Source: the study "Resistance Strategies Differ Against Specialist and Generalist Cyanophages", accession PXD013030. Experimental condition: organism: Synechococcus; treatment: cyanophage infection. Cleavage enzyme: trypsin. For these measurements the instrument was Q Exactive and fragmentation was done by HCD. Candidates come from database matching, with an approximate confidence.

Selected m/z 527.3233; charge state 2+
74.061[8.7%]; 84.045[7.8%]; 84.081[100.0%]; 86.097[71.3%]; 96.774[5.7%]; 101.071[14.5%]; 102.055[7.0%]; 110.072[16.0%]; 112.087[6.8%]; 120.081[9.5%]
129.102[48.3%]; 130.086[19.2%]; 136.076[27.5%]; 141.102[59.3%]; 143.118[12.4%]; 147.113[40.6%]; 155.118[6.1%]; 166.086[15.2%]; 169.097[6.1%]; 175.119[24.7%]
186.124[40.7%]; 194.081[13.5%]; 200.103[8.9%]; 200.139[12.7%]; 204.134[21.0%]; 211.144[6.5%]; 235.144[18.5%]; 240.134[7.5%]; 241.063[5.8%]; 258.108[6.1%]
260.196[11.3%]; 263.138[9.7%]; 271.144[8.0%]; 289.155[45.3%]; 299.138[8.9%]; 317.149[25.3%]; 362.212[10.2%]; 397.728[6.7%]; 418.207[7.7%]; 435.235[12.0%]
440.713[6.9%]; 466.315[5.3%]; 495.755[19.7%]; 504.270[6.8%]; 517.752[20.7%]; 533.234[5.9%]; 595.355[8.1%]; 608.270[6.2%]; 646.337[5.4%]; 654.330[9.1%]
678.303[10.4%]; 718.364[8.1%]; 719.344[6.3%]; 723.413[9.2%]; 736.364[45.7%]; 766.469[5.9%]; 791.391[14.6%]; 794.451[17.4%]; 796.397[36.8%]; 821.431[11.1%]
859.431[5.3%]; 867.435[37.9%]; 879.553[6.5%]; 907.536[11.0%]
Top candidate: RIPVEQALK
Confidence: 98%
PTMs: none
Error: -2.1 ppm
Explained intensity: 35%
Specificity: one end was not made by the enzyme
Order not fixed by the main ion series: R1-V4
Marked peaks:
84.045  imm. E-H2O
84.081  imm. K-NH3
86.097  imm. L/I
101.071  imm. Q
102.055  imm. E
112.087  imm. R-NH3
129.102  y1-H2O
130.086  y1-NH3
147.113  y1
260.196  y2
362.212  b6^2
397.728  b7^2
466.315  b4
595.355  b5
723.413  b6
794.451  b7
907.536  b8